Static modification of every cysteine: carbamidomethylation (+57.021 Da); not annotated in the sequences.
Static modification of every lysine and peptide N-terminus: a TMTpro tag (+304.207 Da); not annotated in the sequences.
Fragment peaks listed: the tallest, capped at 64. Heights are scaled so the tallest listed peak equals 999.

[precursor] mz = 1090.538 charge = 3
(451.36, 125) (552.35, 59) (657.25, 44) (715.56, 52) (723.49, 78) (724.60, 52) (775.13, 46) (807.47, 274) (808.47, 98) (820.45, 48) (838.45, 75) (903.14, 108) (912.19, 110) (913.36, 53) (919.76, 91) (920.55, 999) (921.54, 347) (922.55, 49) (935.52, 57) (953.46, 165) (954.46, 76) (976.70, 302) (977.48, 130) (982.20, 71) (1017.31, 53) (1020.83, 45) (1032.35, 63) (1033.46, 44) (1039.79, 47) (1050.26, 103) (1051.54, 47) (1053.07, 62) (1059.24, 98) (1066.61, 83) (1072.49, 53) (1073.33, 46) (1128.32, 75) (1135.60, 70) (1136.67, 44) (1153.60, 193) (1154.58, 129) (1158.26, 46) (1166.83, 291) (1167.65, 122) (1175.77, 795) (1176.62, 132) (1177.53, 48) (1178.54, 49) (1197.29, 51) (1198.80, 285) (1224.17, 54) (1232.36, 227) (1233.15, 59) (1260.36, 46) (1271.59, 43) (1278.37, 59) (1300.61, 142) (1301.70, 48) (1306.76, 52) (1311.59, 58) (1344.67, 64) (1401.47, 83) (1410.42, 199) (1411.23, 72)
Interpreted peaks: y1 (451.36) | y2 (552.35) | y4 (723.49) | y5 (838.45) | y6 (953.46) | y7 (1066.61) | y8 (1153.60) | y9 (1300.61) | y11^2 (775.13) | y18^2 (1175.77) | y19^2 (1232.36) | b4 (807.47) | b5 (920.55) | b8 (1306.76) | b13^2 (912.19) | b15^2 (1059.24) | b22^2 (1410.42) | y5-H2O (820.45) | y6-H2O (935.52) | y8-H2O (1135.60) | b13-H2O^2 (903.14) | b14-H2O^2 (976.70) | b15-H2O^2 (1050.26) | b4 isotope (808.47) | b5 isotope (921.54) | y6 isotope (954.46) | y8 isotope (1154.58) | y9 isotope (1301.70)
Putative peptide: NFQILPCEDDGQTFFSLDDGNTK, probability 99%
Share of listed intensity explained: 66%
Cleavages seen: 13 of 22
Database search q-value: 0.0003
Organism: Homo sapiens
Residues the ladder does not order: N1-I4, P6-E8, D9-Q12, G20-N21

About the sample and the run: Derived from Homo sapiens. Conditions of this sample: material: retina (macular punch inferior to fovea); mixed in multiplex: post-mortem interval 12 h and 18 h, 7 donors; fraction: high pH fraction 27% acetonitrile. The proteins had been digested by trypsin. Fragmentation by CID; spectra measured on Orbitrap Eclipse. Fragments were measured at unit resolution, so match them within 0.5 m/z.